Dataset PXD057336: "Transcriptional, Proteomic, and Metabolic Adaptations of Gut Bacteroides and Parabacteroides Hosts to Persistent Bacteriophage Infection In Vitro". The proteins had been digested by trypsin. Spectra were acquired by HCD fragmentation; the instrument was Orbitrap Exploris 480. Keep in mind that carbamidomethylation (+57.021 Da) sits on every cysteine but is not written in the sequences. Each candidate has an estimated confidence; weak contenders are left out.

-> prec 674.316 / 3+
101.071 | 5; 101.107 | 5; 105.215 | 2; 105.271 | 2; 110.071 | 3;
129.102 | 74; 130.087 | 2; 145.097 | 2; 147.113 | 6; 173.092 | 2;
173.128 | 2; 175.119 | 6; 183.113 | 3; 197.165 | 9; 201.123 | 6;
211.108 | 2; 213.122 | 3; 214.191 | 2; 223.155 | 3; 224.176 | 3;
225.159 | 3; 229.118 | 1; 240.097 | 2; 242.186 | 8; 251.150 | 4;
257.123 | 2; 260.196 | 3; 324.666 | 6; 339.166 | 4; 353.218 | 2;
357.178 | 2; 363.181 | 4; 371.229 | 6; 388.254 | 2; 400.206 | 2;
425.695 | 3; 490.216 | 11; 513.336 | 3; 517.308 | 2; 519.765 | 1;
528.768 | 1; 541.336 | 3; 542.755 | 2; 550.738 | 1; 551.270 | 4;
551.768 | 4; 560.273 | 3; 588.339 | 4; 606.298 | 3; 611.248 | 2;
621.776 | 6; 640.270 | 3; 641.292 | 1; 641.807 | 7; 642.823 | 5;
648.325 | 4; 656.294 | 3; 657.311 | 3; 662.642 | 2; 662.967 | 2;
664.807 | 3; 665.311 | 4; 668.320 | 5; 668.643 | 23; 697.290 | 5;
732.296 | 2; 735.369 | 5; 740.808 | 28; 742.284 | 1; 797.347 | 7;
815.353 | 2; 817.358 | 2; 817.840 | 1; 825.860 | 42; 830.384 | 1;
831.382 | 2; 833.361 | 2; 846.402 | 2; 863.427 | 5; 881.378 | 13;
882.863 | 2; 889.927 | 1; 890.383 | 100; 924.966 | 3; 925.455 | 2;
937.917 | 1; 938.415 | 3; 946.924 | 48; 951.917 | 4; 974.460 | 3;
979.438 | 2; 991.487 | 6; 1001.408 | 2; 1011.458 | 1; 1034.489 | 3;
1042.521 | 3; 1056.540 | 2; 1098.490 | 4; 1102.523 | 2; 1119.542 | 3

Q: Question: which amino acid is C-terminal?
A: Arginine, written R.

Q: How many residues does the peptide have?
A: 18 residues.

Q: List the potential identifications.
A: KIEGISNANDESDREGMR
Match probability: 99%

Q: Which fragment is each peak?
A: y1 at 175.12, y3 at 363.18, y5 at 648.33, y5++ at 324.67, y7++ at 425.70, y8++ at 490.22, y11++ at 640.27, y12++ at 697.29, y13++ at 740.81, y14++ at 797.35, y15++ at 825.86, y16++ at 890.38, y17++ at 946.92, b2 at 242.19, b3 at 371.23, b5 at 541.34, b10 at 1042.52, y7-NH3 at 833.36, y13-NH3++ at 732.30, y16-H2O++ at 881.38, y17-H2O++ at 937.92, y17-NH3++ at 938.42, b2-H2O at 224.18, b2-NH3 at 225.16, b3-H2O at 353.22, a1 at 101.11, a2 at 214.19, a5 at 513.34, prec-NH3+++ at 668.64, int(IS-CO) at 173.13, int(IS-H2O) at 183.11, int(IS) at 201.12

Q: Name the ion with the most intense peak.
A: Assignment for m/z 890.383: y16++, i.e. the last 16 residues (EGISNANDESDREGMR), charge 2+.

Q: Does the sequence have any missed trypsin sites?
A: 2; cleavage was missed after K1 and R14.

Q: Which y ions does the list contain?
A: y1, y3, y5, y7, y8, y11, y12, y13, y14, y15, y16 and y17.